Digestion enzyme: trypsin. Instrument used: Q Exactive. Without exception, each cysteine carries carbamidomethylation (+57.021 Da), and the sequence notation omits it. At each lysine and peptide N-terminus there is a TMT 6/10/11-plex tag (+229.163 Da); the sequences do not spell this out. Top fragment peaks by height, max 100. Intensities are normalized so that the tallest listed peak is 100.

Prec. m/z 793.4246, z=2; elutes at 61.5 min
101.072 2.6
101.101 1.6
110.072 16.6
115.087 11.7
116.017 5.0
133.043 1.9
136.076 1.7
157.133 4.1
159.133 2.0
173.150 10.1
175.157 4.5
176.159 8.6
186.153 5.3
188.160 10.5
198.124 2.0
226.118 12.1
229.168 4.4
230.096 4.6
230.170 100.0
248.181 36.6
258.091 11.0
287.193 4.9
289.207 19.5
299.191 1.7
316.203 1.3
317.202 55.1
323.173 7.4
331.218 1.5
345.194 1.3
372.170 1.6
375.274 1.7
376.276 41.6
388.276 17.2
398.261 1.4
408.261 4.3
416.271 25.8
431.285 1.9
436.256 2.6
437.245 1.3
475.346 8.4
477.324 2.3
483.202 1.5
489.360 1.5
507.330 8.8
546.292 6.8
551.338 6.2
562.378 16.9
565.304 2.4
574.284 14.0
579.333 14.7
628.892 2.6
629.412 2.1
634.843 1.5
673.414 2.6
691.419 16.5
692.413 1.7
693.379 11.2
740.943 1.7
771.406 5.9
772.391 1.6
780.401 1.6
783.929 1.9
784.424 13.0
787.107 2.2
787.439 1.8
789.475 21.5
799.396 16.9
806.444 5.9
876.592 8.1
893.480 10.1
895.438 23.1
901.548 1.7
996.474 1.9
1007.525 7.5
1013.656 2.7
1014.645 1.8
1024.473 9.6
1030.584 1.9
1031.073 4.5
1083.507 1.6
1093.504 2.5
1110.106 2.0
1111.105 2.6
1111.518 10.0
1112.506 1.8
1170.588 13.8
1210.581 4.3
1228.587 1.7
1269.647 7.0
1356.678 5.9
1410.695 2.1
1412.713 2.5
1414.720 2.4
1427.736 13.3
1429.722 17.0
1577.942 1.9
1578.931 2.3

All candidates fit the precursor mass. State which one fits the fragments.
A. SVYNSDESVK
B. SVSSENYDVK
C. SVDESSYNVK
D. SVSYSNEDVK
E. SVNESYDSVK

Final answer: A, SVYNSDESVK.

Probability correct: 90%
Fragment assignments:
136.076: Y immonium
230.170: intact tag
289.207: a1
317.202: b1
376.276: y1
388.276: a2
398.261: b2-H2O
416.271: b2
475.346: y2
551.338: a3
562.378: y3
579.333: b3
673.414: y4-H2O
691.419: y4
693.379: b4
780.401: b5
784.424: precursor-H2O 2+
806.444: y5
893.480: y6
895.438: b6
1007.525: y7
1024.473: b7
1093.504: b8-H2O
1111.518: b8
1170.588: y8
1210.581: b9
1269.647: y9